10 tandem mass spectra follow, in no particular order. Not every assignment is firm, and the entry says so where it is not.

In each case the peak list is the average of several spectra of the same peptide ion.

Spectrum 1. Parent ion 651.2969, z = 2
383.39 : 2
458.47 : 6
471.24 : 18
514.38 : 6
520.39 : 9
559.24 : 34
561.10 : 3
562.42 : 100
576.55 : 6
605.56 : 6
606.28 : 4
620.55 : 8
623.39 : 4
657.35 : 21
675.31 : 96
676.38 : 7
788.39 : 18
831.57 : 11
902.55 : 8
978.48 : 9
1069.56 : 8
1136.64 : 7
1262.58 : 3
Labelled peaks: 675.31 (y6); 657.35 (y6-H2O); 788.39 (y7); 471.24 (y4); 831.57 (b8); 978.48 (b9); 902.55 (y8); 1069.56 (y10-H2O); 1136.64 (b11); 676.38 (y6 13C); 514.38 (b5); 383.39 (b4-NH3)
Best match: TINANIGM[+15.9949]FGTM[+15.9949]
ID confidence: confident
Other contenders: none in contention
Mods: oxidation on M8 and oxidation on M12

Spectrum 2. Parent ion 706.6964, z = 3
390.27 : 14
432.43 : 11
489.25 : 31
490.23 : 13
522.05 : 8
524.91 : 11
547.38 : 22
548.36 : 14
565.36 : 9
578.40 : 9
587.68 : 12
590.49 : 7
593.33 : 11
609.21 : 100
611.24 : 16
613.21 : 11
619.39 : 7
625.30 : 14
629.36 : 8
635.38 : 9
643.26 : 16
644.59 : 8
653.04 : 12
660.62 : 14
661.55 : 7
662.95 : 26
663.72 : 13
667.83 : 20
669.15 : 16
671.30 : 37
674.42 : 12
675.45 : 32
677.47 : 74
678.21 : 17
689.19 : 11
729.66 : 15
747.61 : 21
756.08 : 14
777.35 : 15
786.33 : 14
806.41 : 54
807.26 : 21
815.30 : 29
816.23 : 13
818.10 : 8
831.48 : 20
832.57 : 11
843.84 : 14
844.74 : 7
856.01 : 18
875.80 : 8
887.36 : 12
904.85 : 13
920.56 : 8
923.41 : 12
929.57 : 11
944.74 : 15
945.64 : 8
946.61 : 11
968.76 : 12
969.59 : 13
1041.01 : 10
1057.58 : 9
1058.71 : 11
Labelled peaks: 677.47 (b12-H2O^2); 489.25 (b4); 547.38 (y5); 747.61 (y7); 831.48 (b7); 390.27 (b3); 490.23 (b4 13C); 929.57 (y17^2 or y9-NH3); 432.43 (y4); 832.57 (b7 13C); 946.61 (y9); 1057.58 (b9); 920.56 (y17-H2O^2); 644.59 (y12^2); 590.49 (b5)
Best match: [+42.0106]-AM[+15.9949]EVTQLLIN[+0.9840]AQSIDGTVR
ID confidence: fairly confident
Other contenders: [+42.0106]-AM[+15.9949]EVTQLLINAQ[+0.9840]SIDGTVR - doubtful; [+42.0106]-AM[+15.9949]EVTQ[+0.9840]LLINAQSIDGTVR - doubtful
Localization is not certain.
Mods: acetylation on the N-terminus, oxidation on M2 and deamidation on N10

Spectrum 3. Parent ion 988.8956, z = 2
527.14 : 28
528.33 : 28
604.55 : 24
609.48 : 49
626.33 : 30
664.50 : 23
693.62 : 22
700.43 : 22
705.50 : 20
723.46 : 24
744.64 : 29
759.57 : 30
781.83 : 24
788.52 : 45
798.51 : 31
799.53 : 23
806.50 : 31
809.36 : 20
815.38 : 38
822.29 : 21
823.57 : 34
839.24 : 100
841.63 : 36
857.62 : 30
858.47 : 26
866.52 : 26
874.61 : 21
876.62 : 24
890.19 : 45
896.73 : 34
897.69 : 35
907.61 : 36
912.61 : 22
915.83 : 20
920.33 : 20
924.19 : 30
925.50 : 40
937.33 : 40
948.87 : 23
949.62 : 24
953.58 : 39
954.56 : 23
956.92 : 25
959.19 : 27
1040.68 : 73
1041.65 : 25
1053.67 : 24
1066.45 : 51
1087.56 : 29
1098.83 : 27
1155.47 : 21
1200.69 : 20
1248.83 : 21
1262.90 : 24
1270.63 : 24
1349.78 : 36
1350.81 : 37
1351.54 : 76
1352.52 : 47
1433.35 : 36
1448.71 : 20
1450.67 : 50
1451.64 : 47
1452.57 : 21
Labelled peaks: 1351.54 (y12); 1040.68 (b10); 1066.45 (y9); 1450.67 (y13); 609.48 (b6-NH3); 1352.52 (y12 13C); 1451.64 (y13 13C); 937.33 (y8); 798.51 (b8); 626.33 (b6); 1041.65 (b10 13C); 1270.63 (b12); 822.29 (y7); 920.33 (y8-NH3)
Best match: LNEGIVGDLEDDDDNNDD
ID confidence: fairly confident
Other contenders: none in contention
Mods: none

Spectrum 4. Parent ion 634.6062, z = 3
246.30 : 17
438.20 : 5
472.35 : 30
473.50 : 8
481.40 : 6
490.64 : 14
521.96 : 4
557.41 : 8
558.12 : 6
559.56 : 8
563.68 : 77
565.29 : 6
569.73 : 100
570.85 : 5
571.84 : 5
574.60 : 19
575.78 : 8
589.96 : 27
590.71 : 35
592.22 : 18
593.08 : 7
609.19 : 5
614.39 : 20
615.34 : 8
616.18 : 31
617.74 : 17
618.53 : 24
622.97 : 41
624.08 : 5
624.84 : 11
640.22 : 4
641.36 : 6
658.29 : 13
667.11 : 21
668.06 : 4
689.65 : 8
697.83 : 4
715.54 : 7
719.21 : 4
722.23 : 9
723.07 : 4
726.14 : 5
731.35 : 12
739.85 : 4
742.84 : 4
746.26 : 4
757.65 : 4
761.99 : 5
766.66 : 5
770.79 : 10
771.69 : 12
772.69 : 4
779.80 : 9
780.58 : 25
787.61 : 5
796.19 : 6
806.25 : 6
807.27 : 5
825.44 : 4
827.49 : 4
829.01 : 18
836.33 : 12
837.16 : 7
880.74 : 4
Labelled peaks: 569.73 (y15^3); 472.35 (y4); 667.11 (b12-H3PO4^2); 829.01 (b14^2); 592.22 (y10^2); 246.30 (y2); 779.80 (b14-H3PO4^2); 689.65 (y12^2); 473.50 (y4 13C); 715.54 (b13-H3PO4^2); 825.44 (y7); 719.21 (b6)
Best match: [+28.0313]-S[+79.9663]ESLGHRSDVS[+79.9663]SPEAK[+28.0313]
ID confidence: doubtful
Other contenders: [+28.0313]-S[+79.9663]ESLGHRSDVSS[+79.9663]PEAK[+28.0313] - doubtful; [+28.0313]-SES[+79.9663]LGHRSDVSS[+79.9663]PEAK[+28.0313] - doubtful; [+28.0313]-SES[+79.9663]LGHRSDVS[+79.9663]SPEAK[+28.0313] - doubtful
Localization is not certain.

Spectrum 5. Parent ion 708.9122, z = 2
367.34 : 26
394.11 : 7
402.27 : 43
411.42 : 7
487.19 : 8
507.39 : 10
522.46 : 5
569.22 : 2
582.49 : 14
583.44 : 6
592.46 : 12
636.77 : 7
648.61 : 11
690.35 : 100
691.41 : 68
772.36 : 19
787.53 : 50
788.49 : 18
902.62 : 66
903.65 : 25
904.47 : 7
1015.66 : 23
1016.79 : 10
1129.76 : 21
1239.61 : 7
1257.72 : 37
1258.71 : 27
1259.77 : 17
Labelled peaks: 902.62 (y8); 787.53 (y7); 402.27 (b3); 1257.72 (y11); 1258.71 (y11 13C); 903.65 (y8 13C); 1015.66 (y9); 1129.76 (b10); 772.36 (b7); 788.49 (y7 13C); 1016.79 (y9 13C); 487.19 (a4); 394.11 (y7^2); 1239.61 (y11-H2O)
Best match: [+28.0313]-MELIDAAFPLLK[+28.0313]
ID confidence: confident
Other contenders: none in contention
Mods: dimethylation on the N-terminus and dimethylation on K12

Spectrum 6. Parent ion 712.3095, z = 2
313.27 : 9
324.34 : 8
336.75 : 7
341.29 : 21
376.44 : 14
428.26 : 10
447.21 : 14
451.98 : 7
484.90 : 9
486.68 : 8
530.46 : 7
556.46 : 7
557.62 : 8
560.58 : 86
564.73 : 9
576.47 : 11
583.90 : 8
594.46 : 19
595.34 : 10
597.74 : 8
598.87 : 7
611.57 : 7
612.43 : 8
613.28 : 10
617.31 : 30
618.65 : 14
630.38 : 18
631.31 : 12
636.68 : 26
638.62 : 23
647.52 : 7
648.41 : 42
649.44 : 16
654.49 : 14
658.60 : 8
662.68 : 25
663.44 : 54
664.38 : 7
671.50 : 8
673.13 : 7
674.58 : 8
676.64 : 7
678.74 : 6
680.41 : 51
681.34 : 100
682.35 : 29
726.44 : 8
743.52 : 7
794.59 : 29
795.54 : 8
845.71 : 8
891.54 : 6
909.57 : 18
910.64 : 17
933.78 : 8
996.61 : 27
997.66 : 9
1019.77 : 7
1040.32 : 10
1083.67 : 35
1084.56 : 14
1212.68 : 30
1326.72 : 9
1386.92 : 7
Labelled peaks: 681.34 (y6); 663.44 (y6-H2O or y12^2); 1083.67 (y10); 1212.68 (y11); 794.59 (y7); 682.35 (y6 13C); 996.61 (y9); 341.29 (b3); 594.46 (y5); 630.38 (b6); 909.57 (y8); 376.44 (y3); 1084.56 (y10 13C); 576.47 (y5-H2O); 428.26 (b4); 613.28 (b6-NH3); 1326.72 (y12); 997.66 (y9 13C); 313.27 (a3); 612.43 (b6-H2O); 726.44 (b7-NH3); 324.34 (b3-NH3); 795.54 (y7 13C); 743.52 (b7); 891.54 (y8-H2O)
Best match: PNESSDISM[+15.9949]ANSR
ID confidence: confident
Other contenders: none in contention
Mods: oxidation on M9

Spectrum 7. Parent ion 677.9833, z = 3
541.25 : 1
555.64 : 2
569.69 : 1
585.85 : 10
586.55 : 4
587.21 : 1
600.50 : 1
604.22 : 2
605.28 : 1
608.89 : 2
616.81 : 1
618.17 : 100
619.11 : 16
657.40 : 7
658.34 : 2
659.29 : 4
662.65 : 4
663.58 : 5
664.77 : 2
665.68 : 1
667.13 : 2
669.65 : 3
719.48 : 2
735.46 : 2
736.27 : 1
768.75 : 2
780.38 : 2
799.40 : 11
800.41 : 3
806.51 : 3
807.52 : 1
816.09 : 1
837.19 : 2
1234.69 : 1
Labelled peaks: 618.17 (y10^2); 662.65 (b12^2); 806.51 (y6); 837.19 (y14^2); 604.22 (y15^3); 807.52 (y6 13C)
Best match: [+28.0313]-GHHHGEDPPAYPHM[+15.9949]HIR
ID confidence: fairly confident
Other contenders: none in contention
Mods: dimethylation on the N-terminus and oxidation on M14

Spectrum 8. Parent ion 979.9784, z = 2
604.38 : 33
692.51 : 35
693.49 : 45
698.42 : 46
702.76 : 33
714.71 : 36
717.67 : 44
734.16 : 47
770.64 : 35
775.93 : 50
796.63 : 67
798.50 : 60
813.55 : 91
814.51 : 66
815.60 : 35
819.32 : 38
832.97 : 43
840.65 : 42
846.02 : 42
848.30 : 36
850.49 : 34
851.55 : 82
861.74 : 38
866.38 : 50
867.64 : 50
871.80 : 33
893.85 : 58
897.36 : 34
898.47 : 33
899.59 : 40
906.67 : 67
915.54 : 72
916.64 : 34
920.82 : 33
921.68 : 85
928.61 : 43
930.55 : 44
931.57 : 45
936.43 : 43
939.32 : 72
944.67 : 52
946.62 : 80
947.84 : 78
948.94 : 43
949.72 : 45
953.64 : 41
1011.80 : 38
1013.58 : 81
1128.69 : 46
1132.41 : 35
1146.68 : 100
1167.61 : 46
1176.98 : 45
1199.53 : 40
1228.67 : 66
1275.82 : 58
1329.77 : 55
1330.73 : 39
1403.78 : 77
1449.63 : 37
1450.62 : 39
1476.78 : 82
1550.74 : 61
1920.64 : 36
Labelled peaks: 1146.68 (b11); 813.55 (y7); 1476.78 (y13); 1013.58 (y9); 946.62 (b9); 1403.78 (b13); 1228.67 (y11); 1550.74 (b14); 1329.77 (y12); 1128.69 (b11-H2O); 1330.73 (y12 13C)
Best match: TAPNVFTSQSIEQFFGSV
ID confidence: fairly confident
Other contenders: none in contention
Mods: none

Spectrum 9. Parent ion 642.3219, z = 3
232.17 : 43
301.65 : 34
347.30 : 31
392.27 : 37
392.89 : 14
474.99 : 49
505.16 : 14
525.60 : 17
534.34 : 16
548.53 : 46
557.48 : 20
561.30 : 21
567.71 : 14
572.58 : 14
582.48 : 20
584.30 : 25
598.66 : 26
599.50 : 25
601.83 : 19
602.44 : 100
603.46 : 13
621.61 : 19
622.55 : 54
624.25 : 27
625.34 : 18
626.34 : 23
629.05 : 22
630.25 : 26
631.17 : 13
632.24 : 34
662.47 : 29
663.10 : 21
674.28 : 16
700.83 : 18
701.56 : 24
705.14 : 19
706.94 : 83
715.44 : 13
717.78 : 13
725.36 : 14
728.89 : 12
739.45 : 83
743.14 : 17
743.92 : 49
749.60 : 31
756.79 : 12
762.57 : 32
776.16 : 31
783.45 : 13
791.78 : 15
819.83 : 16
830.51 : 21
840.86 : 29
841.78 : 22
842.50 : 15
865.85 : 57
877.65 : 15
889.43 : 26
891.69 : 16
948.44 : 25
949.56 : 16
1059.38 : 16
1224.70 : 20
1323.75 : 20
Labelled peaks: 602.44 (y6); 474.99 (b9^2); 548.53 (b10^2); 232.17 (y2); 347.30 (y3); 749.60 (b7 or y14^2); 662.47 (b12^2); 948.44 (b9); 584.30 (y6-H2O); 701.56 (y7); 830.51 (y8); 1323.75 (b12); 1224.70 (b11); 705.14 (y13-H2O^2); 891.69 (y17^2); 949.56 (b9 13C); 877.65 (b8); 505.16 (y5); 603.46 (y6 13C)
Best match: [+28.0313]-DVANAHIQAFEVPSAN[+0.9840]GR
ID confidence: confident
Other contenders: none in contention
Mods: dimethylation on the N-terminus and deamidation on N16

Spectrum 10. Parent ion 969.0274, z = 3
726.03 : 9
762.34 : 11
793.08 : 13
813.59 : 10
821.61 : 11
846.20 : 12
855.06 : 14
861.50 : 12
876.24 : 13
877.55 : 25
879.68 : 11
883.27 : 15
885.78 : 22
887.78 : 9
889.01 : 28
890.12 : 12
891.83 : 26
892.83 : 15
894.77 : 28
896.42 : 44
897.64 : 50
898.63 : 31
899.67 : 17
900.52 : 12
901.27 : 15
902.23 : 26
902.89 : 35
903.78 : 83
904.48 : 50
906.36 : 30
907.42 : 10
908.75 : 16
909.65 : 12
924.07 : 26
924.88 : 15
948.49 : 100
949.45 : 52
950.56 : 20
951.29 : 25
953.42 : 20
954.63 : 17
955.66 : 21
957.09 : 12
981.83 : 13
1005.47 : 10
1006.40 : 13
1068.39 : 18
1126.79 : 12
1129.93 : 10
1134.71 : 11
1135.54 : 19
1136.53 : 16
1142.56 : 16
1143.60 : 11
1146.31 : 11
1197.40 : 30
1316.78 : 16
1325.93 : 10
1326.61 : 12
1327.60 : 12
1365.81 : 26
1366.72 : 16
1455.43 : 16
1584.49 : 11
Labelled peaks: 1197.40 (b9); 877.55 (y7); 885.78 (b14^2); 1135.54 (y9); 1068.39 (b8); 1136.53 (y9 13C); 1455.43 (b11); 855.06 (y14^2); 1006.40 (y8); 793.08 (b12^2); 1326.61 (b10); 1327.60 (b10 13C); 1584.49 (b12); 821.61 (b13^2); 762.34 (y6); 1129.93 (b18^2); 726.03 (y12^2)
Best match: [+28.0313]-IEEES[+79.9663]ENEEEEEGEEEDDDEEVK[+28.0313]
ID confidence: fairly confident
Other contenders: none in contention
Mods: dimethylation on the N-terminus, phosphorylation on S5 and dimethylation on K23

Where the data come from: Organism of origin: Arabidopsis thaliana. Which fragmentation method? CID. Fragment m/z values are accurate only to about 0.5.